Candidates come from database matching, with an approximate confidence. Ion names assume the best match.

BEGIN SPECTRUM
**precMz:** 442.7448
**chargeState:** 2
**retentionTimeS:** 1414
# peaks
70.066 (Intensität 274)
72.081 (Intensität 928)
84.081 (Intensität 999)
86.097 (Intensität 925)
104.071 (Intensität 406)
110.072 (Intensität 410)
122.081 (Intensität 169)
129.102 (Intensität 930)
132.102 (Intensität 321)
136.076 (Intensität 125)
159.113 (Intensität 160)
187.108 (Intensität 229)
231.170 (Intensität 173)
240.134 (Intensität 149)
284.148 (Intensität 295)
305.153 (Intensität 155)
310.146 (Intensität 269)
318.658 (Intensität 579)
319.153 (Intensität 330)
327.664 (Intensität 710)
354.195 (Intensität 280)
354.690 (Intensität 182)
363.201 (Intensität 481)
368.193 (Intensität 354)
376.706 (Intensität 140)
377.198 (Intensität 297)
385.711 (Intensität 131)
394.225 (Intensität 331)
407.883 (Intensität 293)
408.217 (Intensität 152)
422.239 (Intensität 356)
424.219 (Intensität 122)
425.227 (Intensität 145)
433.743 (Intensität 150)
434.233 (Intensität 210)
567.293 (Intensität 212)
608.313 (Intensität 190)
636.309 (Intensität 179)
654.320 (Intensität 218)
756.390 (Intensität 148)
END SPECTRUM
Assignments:
mz,ion
132.10,y_1 +L
231.17,y_2 +V
756.39,y_7
567.29,b_5
284.15,b_5^2+
654.32,b_6 +S
327.66,b_6^2+
377.20,b_7^2+ +V
240.13,b_2-H2O
636.31,b_6-H2O
318.66,b_6-H2O^2+
319.15,b_6-NH3^2+
368.19,b_7-H2O^2+
433.74,precursor-H2O^2+
434.23,precursor-NH3^2+
159.11,int(SV-CO)
187.11,int(SV)
72.08,V immonium
84.08,K-NH3 immonium
86.10,L/I immonium
110.07,H immonium
Candidates, best first: {"KETAHSVL": 0.55, "KETHASVI": 0.25, "KHSVDSVL": 0.20}

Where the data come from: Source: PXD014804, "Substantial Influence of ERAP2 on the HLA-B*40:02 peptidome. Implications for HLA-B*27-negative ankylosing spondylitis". The sample originates from Homo sapiens. Experimental condition: strain: HMy2.C1R transfected with HLA-B*40:02; material: B lymphoblastoid cells; extract: HLA class I-bound peptides (W6/32 immunoaffinity, acid elution). A protease was not used on the sample before the peptides were measured. Measured on Q Exactive (HCD).